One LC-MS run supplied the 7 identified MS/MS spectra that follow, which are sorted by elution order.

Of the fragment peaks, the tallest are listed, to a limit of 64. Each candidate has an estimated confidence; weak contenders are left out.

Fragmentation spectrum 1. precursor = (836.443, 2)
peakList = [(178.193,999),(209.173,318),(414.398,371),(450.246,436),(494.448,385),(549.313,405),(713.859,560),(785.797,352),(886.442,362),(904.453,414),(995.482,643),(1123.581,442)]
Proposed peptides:
* LAQHVKPEEHEQVK (prob. 0.90)
PTMs: none; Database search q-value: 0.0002; Source protein: Uveal autoantigen with coiled-coil domains and ankyrin repeats (UACA, Q9BZF9); Neutral mass: 1670.871 Da; Order not shown by the fragments: L1-H4, P7-Q12, V13-K14
Ions assigned: 450.246 b4, 549.313 b5, 713.859 b12++, 995.482 y8, 1123.581 y9

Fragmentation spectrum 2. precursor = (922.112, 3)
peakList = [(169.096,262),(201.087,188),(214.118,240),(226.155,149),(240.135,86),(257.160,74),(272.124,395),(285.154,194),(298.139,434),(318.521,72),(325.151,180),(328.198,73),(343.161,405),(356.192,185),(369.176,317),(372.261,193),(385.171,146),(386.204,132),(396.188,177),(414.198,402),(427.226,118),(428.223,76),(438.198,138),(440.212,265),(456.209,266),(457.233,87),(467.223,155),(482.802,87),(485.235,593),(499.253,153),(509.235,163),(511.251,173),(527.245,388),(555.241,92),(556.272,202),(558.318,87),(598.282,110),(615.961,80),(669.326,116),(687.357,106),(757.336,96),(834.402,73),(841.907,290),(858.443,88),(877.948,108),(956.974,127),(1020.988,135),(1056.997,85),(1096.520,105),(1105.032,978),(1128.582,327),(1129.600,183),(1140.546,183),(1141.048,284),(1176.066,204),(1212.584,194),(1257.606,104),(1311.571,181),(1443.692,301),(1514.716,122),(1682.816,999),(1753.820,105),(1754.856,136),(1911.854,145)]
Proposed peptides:
* AAEAAAAPAESAAPAAGEEPSKEEGEPKK (prob. 0.90)
PTMs: none; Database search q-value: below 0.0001; Source protein: Brain acid soluble protein 1 (BASP1, P80723); Neutral mass: 2763.314 Da; Order not shown by the fragments: A1-E3, P8-A9, E10-A13, P14-A15, G17-E19, P20-E23, G25-E26, P27-K29
Ions assigned: 169.096 AP internal, 201.087 AE internal, 214.118 AAA internal, 226.155 PK internal, 240.135 AAP internal, 272.124 b3, 285.154 AAAA internal, 298.139 PAE internal, 325.151 b4-H2O, 343.161 b4, 369.176 APAE internal, 372.261 y3, 385.171 PAES internal, 386.204 a5, 396.188 b5-H2O, 414.198 b5, 456.209 PAESA internal, 467.223 b6-H2O, 485.235 b6, 527.245 PAESAA internal, 555.241 PAAGEE internal, 556.272 b7, 558.318 y5, 687.357 y6, 841.907 y16++, 1020.988 y20++, 1096.520 y22-NH3++, 1105.032 y22++, 1128.582 y10, 1140.546 y23++, 1141.048 y23++ 13C, 1176.066 y24++, 1443.692 y13, 1514.716 y14, 1682.816 y16

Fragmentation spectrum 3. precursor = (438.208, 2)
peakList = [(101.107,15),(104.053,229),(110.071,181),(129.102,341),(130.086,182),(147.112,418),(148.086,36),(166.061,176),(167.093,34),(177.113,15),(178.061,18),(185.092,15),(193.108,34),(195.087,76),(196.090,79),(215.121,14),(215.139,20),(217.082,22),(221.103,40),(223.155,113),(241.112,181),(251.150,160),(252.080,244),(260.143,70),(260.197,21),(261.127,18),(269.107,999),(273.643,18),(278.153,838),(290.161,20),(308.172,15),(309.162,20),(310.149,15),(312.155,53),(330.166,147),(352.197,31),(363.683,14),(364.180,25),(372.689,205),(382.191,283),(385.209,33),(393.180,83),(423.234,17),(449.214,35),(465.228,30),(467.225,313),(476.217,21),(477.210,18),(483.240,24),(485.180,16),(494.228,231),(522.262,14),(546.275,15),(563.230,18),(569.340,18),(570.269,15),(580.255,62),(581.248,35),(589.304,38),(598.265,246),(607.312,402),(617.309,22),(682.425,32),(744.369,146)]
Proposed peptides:
* MHITDMK (prob. 0.99)
PTMs: none; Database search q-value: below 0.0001; Source protein: NADH dehydrogenase [ubiquinone] 1 alpha subcomplex subunit 9, mitochondrial (NDUFA9, Q16795); Neutral mass: 874.401 Da; Order not shown by the fragments: none
Ions assigned: 101.107 imm(K), 104.053 imm(M), 110.071 imm(H), 129.102 y1-H2O, 130.086 y1-NH3, 147.112 y1, 215.139 IT internal, 217.082 TD internal, 223.155 HI-CO internal, 241.112 a2, 251.150 HI internal, 260.143 y2-H2O, 261.127 y2-NH3, 269.107 b2, 278.153 y2, 312.155 ITD-H2O internal, 330.166 ITD internal, 352.197 HIT internal, 363.683 y6-H2O++, 364.180 b3-H2O, 372.689 y6++, 382.191 b3, 393.180 y3, 465.228 b4-H2O, 467.225 HITD internal, 476.217 y4-H2O, 483.240 b4, 494.228 y4, 570.269 a5, 580.255 b5-H2O, 589.304 y5-H2O, 598.265 b5, 607.312 y5, 744.369 y6

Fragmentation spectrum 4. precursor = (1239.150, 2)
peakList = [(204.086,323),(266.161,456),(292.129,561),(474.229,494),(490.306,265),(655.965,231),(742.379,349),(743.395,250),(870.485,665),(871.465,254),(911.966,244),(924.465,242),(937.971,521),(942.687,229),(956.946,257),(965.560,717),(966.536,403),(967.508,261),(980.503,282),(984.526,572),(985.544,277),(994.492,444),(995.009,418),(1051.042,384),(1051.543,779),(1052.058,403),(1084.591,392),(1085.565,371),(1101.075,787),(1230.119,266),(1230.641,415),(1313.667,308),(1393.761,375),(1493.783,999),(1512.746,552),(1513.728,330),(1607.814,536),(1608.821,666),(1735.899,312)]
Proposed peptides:
* YQLSIHKNPNTSEPQHLLVMK (prob. 0.90)
PTMs: none; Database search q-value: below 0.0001; Source protein: Sodium/potassium-transporting ATPase subunit alpha-1 (ATP1A1, P05023); Neutral mass: 2476.285 Da; Order not shown by the fragments: Y1-Q2, L3-H6, P9-E13, P14-H16, V19-K21
Ions assigned: 266.161 HK internal, 292.129 b2, 474.229 b4-H2O, 490.306 y4, 742.379 b6, 870.485 b7, 937.971 b16++, 965.560 y8, 967.508 b8-NH3, 984.526 b8, 994.492 b17++, 1051.042 b18++, 1051.543 b18++ 13C, 1084.591 y19-H2O++, 1230.641 precursor-NH3++, 1493.783 y13, 1512.746 b13, 1607.814 y14, 1608.821 y14 13C, 1735.899 y15

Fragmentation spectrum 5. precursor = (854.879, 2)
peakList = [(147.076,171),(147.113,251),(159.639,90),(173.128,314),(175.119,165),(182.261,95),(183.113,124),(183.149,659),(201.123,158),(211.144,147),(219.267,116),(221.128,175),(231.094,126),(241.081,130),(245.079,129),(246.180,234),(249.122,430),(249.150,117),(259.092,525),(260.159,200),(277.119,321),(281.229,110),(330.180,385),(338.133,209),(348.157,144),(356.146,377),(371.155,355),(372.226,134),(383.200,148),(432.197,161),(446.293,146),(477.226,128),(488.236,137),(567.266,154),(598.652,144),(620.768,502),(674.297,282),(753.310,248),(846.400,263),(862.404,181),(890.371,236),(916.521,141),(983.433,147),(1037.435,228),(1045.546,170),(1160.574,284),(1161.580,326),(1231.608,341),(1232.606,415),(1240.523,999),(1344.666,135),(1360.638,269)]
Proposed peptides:
* EEPIPC[Carbamidomethyl]TAHWHFGQ (prob. 0.90)
PTMs: carbamidomethylation on C6; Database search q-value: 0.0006; Source protein: Ribosyldihydronicotinamide dehydrogenase [quinone] (NQO2, P16083); Neutral mass: 1707.743 Da; Order not shown by the fragments: P5-C6, T7-H9, W10-G13
Ions assigned: 147.076 y1, 231.094 a2, 241.081 b2-H2O, 259.092 b2, 338.133 b3-H2O, 356.146 b3, 620.768 y10++, 674.297 y5, 753.310 PC[Carbamidomethyl]TAHW internal, 983.433 y8, 1240.523 y10

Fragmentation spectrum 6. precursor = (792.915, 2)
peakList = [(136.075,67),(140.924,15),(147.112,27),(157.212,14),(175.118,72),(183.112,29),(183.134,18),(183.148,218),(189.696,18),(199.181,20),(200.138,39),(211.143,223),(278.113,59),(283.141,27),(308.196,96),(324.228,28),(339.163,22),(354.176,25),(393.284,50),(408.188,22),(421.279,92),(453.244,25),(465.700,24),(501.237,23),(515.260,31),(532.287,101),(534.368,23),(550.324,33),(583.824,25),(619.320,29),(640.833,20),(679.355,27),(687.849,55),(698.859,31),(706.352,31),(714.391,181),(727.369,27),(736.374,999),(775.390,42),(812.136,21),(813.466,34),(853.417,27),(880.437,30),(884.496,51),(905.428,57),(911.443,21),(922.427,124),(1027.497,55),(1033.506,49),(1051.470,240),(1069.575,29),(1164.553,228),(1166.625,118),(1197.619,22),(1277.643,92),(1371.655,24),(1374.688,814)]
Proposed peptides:
* IPPIIEESSSPPYR (prob. 0.99)
PTMs: none; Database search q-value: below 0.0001; Source protein: Connector enhancer of kinase suppressor of ras 3 (CNKSR3, Q6P9H4); Neutral mass: 1583.815 Da; Order not shown by the fragments: E7-S8, P11-Y13
Ions assigned: 136.075 imm(Y), 175.118 y1, 183.148 a2, 211.143 b2, 308.196 b3, 324.228 PII internal, 393.284 a4, 421.279 b4, 515.260 y4-NH3, 532.287 y4, 534.368 b5, 550.324 PPIIE internal, 619.320 y5, 687.849 y12++, 706.352 y6, 727.369 y13-H2O++, 736.374 y13++, 922.427 y8, 1051.470 y9, 1164.553 y10, 1277.643 y11, 1374.688 y12

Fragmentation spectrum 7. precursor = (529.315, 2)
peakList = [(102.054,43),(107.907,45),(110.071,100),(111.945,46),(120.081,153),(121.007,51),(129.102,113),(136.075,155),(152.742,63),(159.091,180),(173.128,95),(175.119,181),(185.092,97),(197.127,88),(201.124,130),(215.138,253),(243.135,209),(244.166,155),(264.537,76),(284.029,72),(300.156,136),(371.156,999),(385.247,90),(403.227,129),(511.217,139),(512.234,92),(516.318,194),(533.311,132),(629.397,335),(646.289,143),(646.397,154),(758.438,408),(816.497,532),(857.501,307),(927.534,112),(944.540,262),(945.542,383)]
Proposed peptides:
* LSVEILLDR (prob. 0.99)
PTMs: none; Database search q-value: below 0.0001; Source protein: Phosphoinositide 3-kinase regulatory subunit 4 (PIK3R4, Q99570); Neutral mass: 1056.615 Da; Order not shown by the fragments: L7-D8
Ions assigned: 102.054 imm(E), 173.128 a2, 175.119 y1, 201.124 b2, 403.227 y3, 516.318 y4, 629.397 y5, 758.438 y6, 857.501 y7, 944.540 y8
Likely co-fragmented peptide: IEGLLAAFPK, 2+, precursor 529.81. Ions: 243.135 b2, 244.166 y2, 300.156 b3, 533.311 y5, 816.497 y8, 945.542 y9

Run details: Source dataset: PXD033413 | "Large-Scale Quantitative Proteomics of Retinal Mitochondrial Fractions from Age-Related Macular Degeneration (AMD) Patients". The sample was obtained from Homo sapiens. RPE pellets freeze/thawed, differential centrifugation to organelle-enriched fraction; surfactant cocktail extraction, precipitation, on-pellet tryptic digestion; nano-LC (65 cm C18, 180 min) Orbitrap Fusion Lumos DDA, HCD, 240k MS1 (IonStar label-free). enzyme=trypsin. Acquisition instrument: Orbitrap Fusion Lumos.